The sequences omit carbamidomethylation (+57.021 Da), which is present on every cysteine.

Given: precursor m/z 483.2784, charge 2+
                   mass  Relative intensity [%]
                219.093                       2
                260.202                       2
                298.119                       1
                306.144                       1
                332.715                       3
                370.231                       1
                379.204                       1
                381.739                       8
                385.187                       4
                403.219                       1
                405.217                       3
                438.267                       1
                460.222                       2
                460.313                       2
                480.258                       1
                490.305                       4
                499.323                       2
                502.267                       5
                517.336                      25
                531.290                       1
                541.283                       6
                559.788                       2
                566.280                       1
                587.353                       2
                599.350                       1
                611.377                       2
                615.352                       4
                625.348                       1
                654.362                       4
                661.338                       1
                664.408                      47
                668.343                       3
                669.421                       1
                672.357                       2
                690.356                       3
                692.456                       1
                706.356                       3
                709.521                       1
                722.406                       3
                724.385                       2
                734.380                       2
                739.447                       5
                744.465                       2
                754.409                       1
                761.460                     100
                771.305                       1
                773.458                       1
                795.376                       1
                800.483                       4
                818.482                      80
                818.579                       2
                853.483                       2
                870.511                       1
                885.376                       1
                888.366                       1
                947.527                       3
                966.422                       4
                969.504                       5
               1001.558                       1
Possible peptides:
1. FGPFGTVLK (very high)
Molecular formula: C48H72N10O11 | Theoretical neutral mass: 964.5382 Da | Explained intensity: 73% | Bonds covered: 6 of 8 | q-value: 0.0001 | Observed mass: 964.542 Da
Annotation: 260.202 y2, 306.144 FGT internal, 405.217 FGTV internal, 460.313 y4, 499.323 y5-H2O, 502.267 PFGTV internal, 517.336 y5, 615.352 PFGTVL internal, 664.408 y6, 706.356 b7, 761.460 y7, 800.483 y8-H2O, 818.482 y8

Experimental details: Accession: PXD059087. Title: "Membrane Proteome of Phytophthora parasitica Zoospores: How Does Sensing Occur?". The sample under study is from Phytophthora nicotianae. Sample conditions: material: zoospore flagella membrane fraction; time: zoospore stage; medium: V8 liquid medium, then 2% water agar for 7 days, zoospores released in water; extract: membrane-enriched (Mem-PER), SDS-PAGE gel band in-gel tryptic digest. Digestion was done with trypsin. Tandem mass spectra were obtained on timsTOF Pro.